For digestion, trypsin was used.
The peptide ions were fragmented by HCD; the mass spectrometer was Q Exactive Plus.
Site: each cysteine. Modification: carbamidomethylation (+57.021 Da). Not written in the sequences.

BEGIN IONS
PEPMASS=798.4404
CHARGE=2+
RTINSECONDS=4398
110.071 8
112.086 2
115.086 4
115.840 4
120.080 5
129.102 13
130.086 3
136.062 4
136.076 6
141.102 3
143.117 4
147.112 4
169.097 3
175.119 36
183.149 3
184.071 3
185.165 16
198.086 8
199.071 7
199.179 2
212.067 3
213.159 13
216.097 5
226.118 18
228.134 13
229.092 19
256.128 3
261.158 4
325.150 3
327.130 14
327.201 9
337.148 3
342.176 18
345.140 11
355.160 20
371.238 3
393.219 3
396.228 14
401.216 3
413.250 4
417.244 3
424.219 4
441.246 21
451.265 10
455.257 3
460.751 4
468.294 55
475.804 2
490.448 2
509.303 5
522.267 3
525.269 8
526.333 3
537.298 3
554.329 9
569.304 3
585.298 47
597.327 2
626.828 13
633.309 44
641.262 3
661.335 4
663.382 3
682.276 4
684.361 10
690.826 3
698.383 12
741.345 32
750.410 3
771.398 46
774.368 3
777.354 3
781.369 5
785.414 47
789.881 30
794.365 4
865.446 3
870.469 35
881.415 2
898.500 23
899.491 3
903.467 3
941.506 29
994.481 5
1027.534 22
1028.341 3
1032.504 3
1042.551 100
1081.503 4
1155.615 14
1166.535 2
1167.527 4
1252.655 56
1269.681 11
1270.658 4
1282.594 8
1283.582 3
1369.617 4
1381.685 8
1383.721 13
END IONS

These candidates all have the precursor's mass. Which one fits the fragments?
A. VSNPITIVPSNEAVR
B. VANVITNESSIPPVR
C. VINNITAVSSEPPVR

VINNITAVSSEPPVR, choice C. Per candidate, the matched b and y ions number 1 for A, 3 for B and 16 for C.

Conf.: near certain, 99%
Interpreted peaks:
imm R-NH3: 112.086
y1: 175.119
a2: 185.165
b2: 213.159
int(IN): 228.134
int(NN): 229.092
b3: 327.201
int(INN): 342.176
y3: 371.238
a4: 413.250
b4-NH3: 424.219
b4: 441.246
y4-NH3: 451.265
int(INNI): 455.257
y4: 468.294
a5: 526.333
b5-NH3: 537.298
b5: 554.329
y5: 597.327
y12-NH3^2: 626.828
y6: 684.361
y7: 771.398
y8: 870.469
y9: 941.506
y10: 1042.551
y11: 1155.615
y12-NH3: 1252.655
y12: 1269.681
y13: 1383.721
Probably co-isolated: QSEPQEISLPSPER, 2+, precursor 798.90. Ions: b2 216.097, b3 345.140, y3 401.216, y5 585.298, y6 698.383, y7 785.414, y8 898.500, y9 1027.534, y12 1381.685